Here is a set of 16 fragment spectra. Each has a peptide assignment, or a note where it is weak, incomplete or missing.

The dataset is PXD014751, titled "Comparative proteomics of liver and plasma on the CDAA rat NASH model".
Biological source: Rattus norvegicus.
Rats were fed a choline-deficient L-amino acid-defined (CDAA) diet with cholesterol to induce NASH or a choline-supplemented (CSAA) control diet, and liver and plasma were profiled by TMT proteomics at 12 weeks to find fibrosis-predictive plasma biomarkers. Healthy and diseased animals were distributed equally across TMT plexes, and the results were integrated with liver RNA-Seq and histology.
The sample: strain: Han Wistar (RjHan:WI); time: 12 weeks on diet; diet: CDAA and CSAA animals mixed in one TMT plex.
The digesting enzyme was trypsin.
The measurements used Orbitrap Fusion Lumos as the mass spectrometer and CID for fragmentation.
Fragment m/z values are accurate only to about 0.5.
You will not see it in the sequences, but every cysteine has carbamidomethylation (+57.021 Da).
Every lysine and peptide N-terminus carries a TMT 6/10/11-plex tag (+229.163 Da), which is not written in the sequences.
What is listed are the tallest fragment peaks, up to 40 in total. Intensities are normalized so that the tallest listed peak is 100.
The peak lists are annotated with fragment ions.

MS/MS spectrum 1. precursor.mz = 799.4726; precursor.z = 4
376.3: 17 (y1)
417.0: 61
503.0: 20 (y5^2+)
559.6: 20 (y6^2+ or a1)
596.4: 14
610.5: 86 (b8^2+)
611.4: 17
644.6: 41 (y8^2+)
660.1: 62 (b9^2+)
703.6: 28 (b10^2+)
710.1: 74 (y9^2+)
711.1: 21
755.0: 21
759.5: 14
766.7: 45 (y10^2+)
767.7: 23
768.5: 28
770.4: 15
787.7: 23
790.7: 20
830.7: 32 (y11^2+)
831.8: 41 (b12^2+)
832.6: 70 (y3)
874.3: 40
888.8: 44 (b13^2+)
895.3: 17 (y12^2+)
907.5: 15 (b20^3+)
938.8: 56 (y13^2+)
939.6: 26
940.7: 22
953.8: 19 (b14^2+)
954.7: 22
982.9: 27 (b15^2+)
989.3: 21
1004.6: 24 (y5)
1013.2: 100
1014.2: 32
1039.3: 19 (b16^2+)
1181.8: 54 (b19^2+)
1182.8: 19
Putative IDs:
1) KFVGGSGQVSEQIMGLLGDKVK with an M+1 precursor 90%
Modifications: only the fixed ones

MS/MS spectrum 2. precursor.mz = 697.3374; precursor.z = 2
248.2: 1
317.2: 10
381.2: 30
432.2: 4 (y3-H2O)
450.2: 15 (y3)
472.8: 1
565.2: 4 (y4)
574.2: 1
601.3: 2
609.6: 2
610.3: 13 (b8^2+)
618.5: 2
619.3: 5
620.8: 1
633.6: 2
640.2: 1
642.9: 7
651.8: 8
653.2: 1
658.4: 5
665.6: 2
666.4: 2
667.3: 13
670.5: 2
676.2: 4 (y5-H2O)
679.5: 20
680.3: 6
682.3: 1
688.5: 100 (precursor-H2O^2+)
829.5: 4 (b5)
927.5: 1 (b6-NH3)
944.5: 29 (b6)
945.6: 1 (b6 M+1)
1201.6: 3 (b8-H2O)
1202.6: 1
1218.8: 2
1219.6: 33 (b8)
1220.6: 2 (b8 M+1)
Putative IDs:
1) NISREDCDR 55%

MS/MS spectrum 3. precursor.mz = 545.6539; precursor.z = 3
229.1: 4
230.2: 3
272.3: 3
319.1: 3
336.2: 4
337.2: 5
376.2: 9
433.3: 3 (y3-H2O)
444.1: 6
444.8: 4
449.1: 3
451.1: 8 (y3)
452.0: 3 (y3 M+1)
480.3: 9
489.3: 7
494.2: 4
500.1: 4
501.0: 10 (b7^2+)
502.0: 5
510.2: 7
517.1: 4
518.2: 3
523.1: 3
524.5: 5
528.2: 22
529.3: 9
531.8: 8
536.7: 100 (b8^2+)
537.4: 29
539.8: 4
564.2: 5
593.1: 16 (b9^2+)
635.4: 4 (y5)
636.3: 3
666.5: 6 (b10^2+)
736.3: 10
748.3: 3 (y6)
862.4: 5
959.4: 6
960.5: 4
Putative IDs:
1) CTLGILLALFER 90%
Modifications: only the fixed ones
Precursor mass error: -1.8 ppm

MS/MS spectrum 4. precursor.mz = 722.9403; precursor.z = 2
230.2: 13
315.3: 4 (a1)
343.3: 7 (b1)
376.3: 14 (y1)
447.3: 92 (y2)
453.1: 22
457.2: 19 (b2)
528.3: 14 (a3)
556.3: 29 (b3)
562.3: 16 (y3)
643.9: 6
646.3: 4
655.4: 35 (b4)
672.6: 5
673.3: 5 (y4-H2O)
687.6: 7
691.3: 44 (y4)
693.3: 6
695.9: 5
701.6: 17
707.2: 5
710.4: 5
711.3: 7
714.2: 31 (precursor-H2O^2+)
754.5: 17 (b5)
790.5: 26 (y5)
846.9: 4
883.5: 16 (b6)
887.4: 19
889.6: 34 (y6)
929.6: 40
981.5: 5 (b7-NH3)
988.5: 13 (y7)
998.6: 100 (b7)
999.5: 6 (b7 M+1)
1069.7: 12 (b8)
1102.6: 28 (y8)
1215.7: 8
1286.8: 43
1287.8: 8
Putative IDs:
1) LNVVVEDAK 99%
Modifications: only the fixed ones
Precursor mass error: -2.9 ppm

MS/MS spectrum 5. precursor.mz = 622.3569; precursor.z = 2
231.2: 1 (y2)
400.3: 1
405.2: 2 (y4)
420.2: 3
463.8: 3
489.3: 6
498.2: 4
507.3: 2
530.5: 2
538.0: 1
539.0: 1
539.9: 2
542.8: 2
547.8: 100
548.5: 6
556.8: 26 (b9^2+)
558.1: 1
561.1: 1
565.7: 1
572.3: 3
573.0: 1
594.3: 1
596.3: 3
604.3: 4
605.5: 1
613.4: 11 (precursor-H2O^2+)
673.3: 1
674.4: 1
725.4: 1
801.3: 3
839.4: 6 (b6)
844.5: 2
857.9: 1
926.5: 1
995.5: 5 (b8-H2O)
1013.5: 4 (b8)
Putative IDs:
1) GLPDNISSVL 85%
Modifications: only the fixed ones
Precursor mass error: -2.4 ppm

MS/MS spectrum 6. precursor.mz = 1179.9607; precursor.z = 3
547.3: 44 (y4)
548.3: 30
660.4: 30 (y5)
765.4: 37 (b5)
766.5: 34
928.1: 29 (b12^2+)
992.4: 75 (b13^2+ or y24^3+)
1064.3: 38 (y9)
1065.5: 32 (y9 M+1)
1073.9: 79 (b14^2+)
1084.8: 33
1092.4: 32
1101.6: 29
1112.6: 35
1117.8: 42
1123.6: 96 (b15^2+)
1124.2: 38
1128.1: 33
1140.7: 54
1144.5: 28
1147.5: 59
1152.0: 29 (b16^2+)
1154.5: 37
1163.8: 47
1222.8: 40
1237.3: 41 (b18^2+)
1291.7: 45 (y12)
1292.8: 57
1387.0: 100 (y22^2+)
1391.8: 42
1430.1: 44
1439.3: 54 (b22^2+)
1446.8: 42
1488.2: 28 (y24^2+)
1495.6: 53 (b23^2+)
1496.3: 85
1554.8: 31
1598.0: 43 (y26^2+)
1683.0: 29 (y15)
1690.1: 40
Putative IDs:
1) LGYSDITIFEKQ[Deamidated]EYVGGLSTSEIPQFR with an M+1 precursor 80%
2) LGYSDITIFEKQEYVGGLSTSEIPQFR with an M+2 precursor 5%
A deamidated peptide is hard to tell from a heavier isotope of the unmodified one.

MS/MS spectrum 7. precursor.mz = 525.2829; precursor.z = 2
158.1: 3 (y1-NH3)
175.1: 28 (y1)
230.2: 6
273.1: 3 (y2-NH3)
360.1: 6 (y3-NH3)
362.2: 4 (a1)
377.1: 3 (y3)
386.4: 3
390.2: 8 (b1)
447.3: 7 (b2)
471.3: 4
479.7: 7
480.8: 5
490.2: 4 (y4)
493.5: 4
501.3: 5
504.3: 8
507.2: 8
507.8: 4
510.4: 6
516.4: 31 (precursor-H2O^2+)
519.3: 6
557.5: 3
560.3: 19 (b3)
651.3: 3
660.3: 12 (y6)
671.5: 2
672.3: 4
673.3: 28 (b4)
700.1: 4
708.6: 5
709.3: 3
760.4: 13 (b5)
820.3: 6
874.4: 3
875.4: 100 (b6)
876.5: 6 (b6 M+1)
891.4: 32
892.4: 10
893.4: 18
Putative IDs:
1) CGLLSDR 98%
Modifications: only the fixed ones
Precursor mass error: -2.4 ppm

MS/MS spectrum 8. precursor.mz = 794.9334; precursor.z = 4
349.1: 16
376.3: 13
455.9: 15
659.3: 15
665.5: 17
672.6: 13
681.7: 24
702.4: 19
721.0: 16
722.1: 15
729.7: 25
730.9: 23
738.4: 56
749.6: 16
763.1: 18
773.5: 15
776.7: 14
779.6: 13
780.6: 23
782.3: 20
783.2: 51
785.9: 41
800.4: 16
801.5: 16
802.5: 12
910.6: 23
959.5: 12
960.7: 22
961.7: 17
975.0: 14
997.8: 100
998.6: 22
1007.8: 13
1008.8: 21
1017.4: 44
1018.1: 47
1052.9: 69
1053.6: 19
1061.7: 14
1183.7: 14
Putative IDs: none found

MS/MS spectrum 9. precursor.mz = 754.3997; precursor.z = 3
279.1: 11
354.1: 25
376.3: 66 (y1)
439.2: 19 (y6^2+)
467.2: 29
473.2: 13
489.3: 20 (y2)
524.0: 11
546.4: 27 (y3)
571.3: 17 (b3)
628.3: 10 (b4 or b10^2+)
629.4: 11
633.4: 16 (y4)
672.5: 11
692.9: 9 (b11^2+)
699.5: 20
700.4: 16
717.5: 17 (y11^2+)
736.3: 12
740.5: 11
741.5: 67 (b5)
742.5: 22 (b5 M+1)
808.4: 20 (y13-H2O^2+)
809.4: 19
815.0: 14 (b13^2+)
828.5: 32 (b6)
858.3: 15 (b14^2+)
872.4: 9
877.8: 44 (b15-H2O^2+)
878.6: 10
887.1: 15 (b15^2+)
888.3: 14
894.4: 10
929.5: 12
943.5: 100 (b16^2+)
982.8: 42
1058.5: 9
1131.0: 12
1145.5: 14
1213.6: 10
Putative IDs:
1) DIIGLSPDSQEDESGIK 99%
Modifications: only the fixed ones
Precursor mass error: -3.0 ppm

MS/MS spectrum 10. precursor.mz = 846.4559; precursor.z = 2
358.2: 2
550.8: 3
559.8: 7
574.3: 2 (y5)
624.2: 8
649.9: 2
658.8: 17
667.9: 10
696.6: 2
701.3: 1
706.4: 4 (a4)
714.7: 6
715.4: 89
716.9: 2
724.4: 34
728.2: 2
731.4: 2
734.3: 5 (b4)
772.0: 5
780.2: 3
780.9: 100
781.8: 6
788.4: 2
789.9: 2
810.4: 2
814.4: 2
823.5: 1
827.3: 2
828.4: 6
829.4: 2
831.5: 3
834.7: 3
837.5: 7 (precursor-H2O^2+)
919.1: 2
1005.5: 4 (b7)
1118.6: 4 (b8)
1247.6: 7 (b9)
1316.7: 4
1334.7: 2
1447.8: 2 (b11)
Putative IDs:
1) QTCDLGTLESLLL 90%
Modifications: only the fixed ones
Precursor mass error: -2.5 ppm

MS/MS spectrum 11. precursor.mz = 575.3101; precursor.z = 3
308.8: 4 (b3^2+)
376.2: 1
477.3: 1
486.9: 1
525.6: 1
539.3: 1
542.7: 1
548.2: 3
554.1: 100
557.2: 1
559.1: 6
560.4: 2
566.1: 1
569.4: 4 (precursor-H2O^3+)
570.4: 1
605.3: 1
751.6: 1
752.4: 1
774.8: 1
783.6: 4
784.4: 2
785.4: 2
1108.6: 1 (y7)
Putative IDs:
1) DRDWVAM[Oxidation]QTK 90%
Modifications: oxidation on M7
Precursor mass error: -2.6 ppm

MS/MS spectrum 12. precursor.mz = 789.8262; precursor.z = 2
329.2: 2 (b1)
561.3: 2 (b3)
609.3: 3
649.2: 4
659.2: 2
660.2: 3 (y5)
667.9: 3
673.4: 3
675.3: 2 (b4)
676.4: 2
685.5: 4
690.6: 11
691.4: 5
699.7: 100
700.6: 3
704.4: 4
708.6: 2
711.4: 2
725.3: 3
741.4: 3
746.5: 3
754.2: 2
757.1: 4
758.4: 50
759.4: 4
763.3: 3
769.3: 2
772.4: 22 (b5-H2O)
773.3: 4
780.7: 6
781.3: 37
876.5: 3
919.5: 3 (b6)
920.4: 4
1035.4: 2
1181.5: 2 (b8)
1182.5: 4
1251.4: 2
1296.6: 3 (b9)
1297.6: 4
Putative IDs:
1) VTMNDEDM[Oxidation]DTY 98%
Modifications: oxidation on M8
Precursor mass error: -3.2 ppm

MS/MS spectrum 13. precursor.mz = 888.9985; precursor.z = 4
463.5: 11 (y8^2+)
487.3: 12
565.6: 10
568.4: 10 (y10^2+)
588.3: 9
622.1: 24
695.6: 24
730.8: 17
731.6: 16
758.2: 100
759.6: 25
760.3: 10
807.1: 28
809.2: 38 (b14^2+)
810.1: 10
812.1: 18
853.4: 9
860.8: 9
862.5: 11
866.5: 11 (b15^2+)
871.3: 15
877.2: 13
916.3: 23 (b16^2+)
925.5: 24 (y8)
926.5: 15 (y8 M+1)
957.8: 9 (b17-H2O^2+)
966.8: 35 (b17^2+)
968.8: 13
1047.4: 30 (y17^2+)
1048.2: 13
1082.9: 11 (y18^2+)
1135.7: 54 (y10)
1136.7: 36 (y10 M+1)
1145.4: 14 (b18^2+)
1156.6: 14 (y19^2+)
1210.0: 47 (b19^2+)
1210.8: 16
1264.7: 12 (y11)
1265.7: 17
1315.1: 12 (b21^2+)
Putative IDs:
1) LPGISETAMIFAGVDVTKEPIPVLPTVHY 90%
Modifications: only the fixed ones
Precursor mass error: -2.0 ppm

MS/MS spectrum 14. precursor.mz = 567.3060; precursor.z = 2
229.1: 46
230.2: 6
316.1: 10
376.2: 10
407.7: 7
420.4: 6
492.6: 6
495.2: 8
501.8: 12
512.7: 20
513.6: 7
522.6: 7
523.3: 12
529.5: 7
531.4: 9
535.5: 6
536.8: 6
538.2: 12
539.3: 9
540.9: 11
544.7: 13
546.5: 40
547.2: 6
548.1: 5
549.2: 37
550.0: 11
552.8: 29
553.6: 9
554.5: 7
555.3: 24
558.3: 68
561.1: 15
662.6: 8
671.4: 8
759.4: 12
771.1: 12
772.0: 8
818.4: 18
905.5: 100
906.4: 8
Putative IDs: no peptide assigned

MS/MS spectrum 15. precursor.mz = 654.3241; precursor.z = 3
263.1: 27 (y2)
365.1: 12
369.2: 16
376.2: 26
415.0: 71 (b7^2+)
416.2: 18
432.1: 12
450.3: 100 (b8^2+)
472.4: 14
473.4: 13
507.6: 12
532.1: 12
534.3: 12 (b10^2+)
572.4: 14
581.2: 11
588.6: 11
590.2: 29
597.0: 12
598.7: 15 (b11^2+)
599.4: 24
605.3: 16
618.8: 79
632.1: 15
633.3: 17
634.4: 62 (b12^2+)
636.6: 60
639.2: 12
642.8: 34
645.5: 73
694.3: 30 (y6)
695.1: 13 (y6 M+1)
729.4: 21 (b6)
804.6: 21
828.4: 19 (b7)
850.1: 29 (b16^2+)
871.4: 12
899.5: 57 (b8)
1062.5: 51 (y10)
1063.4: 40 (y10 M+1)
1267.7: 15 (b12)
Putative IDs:
1) AASAAQVAPAEAPSCSPF 90%
Modifications: only the fixed ones
Precursor mass error: -3.0 ppm

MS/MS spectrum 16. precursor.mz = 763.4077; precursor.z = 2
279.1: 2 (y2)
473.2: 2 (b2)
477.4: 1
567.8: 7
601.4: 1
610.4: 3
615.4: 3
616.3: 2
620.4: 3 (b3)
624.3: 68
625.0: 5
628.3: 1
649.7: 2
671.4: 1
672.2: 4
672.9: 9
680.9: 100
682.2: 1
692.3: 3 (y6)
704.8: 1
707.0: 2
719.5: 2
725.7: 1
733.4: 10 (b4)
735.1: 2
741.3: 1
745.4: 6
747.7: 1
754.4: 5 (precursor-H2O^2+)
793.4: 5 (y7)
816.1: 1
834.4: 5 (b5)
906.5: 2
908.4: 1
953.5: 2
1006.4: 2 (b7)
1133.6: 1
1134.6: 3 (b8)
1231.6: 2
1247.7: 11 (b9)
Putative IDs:
1) QDFLTGDQLLF 90%
Modifications: only the fixed ones
Precursor mass error: -1.2 ppm